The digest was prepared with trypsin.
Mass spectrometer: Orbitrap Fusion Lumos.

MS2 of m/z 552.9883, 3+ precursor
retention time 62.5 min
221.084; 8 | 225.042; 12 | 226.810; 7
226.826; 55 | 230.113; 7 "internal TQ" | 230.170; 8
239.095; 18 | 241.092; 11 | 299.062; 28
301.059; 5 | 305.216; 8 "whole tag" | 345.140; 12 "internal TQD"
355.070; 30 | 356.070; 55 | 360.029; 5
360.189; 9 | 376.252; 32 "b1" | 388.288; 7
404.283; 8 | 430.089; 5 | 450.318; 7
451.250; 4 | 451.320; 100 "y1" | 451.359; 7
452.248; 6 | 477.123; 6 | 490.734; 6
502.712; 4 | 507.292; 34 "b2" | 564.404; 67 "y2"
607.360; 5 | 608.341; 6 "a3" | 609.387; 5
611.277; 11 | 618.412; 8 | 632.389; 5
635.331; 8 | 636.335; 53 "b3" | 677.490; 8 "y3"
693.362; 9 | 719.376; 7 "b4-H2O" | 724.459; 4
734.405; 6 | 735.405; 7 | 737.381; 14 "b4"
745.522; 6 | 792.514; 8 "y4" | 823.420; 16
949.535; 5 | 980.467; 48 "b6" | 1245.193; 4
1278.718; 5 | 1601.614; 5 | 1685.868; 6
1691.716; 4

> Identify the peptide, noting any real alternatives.
[+304.2071]-AMETQDIIK[+304.2071]
Confidence: secure